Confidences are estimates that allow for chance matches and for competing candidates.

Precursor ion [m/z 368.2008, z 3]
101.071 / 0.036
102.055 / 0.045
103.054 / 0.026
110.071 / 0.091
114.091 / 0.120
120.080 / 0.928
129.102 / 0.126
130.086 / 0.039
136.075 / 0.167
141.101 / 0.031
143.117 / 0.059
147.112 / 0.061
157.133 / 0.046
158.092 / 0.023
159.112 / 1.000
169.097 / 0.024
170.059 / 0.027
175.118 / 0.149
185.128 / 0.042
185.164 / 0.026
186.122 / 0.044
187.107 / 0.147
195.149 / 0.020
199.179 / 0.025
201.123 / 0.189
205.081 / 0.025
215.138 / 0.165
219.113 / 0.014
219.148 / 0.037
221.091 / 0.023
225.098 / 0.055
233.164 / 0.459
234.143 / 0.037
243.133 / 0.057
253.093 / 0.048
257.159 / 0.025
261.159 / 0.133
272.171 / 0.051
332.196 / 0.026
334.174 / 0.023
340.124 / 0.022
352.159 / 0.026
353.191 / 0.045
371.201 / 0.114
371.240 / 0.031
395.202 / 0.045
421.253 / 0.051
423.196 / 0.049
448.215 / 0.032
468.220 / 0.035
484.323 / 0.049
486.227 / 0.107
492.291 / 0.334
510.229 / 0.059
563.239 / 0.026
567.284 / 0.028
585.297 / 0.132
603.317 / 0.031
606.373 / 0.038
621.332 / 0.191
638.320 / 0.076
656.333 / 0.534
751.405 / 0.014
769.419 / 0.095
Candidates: {"SVFLAVDHSK": 0.99}
Elemental formula: C50H79N13O15
Calculated mass: 1101.5819 Da
Precursor mass error: -1.2 ppm
Share of listed intensity explained: 67%
Cleavages seen: 8 of 9
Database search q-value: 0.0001
Protein match: Transcriptional regulator, DeoR family (VC_A0940, Q9KL10)
Position in protein: 202-211
Protein's organism: Vibrio cholerae
Neutral mass: 1101.581 Da
Residues whose order the peaks leave open: S1-V2
Interpreted peaks:
ion	m/z
y1	147.112
y2	234.143
y3	371.201
y4	486.227
y5	585.297
y6	656.333
y7	769.419
b2	187.107
b3	334.174
y1-H2O	129.102
y1-NH3	130.086
y3-H2O	353.191
y4-H2O	468.220
y5-H2O	567.284
y6-H2O	638.320
y7-H2O	751.405
b2-H2O	169.097
a2	159.112
int(LA-CO)	157.133
int(LA)	185.128
int(HS)	225.098
int(FL-CO)	233.164
int(DH)	253.093
int(FL)	261.159
int(FLA)	332.196
int(DHS)	340.124
int(VDH)	352.159
int(AVDH)	423.196
immonium H	110.071
immonium F	120.080

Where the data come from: Organism(s): Vibrio cholerae O1 biovar El Tor str. N16961. Sample details: material: cell lysate immunoprecipitate; genotype: wild type with SPA-tagged vcdP over-expression plasmid; treatment: anti-FLAG pull-down; medium: LB; time: mid-log phase. The peptides come from proteins digested with trypsin. Setup: Q Exactive Plus, HCD.